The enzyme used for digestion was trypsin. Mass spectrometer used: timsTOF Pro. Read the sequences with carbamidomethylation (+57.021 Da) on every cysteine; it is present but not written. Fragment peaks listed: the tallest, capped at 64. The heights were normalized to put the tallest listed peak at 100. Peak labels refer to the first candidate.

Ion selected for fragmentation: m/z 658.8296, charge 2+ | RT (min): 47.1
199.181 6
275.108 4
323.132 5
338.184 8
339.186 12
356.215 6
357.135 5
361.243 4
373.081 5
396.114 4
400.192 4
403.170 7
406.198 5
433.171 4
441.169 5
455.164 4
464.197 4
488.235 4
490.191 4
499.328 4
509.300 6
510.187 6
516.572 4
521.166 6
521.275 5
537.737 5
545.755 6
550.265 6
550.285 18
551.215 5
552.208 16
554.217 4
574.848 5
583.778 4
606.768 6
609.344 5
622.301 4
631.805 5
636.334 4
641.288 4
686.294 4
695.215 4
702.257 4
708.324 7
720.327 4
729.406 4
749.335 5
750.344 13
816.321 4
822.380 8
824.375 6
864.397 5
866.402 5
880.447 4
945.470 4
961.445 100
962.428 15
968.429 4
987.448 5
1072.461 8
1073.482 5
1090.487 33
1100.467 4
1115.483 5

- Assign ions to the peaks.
  199.181 a2, 356.215 b3, 361.243 y3, 521.275 y4, 545.755 y9^2+, 550.285 b5-NH3, 750.344 y6, 864.397 y7, 961.445 y8, 1072.461 y9-H2O, 1090.487 y9

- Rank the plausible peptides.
  IIEPNNDCLTK
How sure: firm

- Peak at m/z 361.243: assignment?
  The signal at m/z 361.243 corresponds to y3, namely the last 3 residues (LTK), charge 1+.